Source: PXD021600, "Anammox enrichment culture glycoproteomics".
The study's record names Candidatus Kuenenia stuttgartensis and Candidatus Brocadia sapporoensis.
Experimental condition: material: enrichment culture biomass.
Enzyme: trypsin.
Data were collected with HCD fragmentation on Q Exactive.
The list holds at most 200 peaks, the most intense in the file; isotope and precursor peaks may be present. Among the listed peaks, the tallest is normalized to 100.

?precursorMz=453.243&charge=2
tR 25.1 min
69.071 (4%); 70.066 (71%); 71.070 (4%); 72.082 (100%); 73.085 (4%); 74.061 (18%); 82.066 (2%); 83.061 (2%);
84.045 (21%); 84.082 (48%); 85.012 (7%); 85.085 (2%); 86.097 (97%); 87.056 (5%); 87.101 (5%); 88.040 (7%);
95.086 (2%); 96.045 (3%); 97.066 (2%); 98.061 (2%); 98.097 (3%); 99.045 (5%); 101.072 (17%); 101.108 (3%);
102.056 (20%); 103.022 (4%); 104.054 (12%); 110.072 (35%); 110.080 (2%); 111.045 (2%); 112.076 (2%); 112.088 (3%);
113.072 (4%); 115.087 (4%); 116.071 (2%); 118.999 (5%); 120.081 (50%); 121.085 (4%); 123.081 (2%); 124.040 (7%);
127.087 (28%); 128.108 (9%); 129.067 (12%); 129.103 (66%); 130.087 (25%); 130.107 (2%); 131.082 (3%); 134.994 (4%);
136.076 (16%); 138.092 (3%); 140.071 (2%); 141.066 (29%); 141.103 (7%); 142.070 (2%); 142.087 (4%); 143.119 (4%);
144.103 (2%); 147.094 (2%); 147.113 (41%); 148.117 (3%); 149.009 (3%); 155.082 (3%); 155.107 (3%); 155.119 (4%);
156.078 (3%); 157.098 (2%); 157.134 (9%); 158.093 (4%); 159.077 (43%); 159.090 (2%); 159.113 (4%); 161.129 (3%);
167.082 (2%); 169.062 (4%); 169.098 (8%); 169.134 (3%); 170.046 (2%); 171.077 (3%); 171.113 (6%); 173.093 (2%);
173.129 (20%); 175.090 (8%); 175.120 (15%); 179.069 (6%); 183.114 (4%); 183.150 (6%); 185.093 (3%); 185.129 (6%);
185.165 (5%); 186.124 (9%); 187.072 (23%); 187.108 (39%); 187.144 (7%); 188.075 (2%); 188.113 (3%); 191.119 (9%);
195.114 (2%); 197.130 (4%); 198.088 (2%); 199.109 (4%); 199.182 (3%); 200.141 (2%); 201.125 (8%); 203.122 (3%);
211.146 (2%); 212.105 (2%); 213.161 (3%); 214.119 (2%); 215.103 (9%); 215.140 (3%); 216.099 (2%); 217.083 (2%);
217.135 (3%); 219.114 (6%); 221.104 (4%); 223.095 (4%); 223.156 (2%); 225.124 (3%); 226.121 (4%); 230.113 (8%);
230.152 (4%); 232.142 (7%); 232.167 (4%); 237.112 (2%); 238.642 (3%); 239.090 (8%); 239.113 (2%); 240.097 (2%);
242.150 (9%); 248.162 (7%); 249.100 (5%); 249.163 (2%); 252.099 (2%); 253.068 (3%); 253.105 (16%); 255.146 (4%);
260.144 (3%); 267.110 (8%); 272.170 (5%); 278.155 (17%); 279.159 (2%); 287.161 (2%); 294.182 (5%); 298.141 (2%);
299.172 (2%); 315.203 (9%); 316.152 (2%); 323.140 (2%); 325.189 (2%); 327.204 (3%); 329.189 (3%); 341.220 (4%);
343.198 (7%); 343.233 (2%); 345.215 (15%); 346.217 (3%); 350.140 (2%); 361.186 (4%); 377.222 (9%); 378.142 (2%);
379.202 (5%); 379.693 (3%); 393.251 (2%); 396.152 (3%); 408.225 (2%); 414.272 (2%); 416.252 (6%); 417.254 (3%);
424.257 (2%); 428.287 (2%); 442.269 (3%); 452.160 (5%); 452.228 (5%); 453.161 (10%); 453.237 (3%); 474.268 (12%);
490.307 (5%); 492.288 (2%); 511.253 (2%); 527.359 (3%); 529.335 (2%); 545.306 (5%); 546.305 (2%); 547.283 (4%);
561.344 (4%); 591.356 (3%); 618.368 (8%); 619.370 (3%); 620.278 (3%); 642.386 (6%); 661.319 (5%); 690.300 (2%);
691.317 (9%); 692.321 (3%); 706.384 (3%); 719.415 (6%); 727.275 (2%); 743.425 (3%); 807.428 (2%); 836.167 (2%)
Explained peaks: 72.08 is immonium V | 73.09 is immonium V M+1 | 74.06 is immonium T | 84.05 is immonium E-H2O | 84.08 is immonium K-NH3 | 85.09 is immonium K-NH3 M+1 | 86.10 is immonium L/I | 87.10 is immonium L/I M+1 | 101.11 is immonium K | 102.06 is immonium E | 104.05 is immonium M | 129.10 is y1-H2O | 130.09 is y1-NH3 | 130.11 is y1-H2O M+1 | 147.11 is y1 | 148.12 is y1 M+1 | 159.08 is a2 | 169.06 is b2-H2O | 187.07 is b2 | 188.08 is b2 M+1 | 212.11 is int TGA-H2O | 230.11 is int TGA | 242.15 is int GAL | 260.14 is y2-H2O | 278.16 is y2 | 279.16 is y2 M+1 | 341.22 is int GALV | 343.20 is int TGAL | 377.22 is y3 | 490.31 is y4 | 511.25 is b6-H2O | 561.34 is y5 | 618.37 is y6 | 619.37 is y6 M+1 | 719.42 is y7
Interpretation: GETGALVMK
Match probability: 0.95
Modified residues: none
Molecular formula: C38H68N10O13S
Peptide ends: one end was not made by the enzyme
Order taken from the database: G1-E2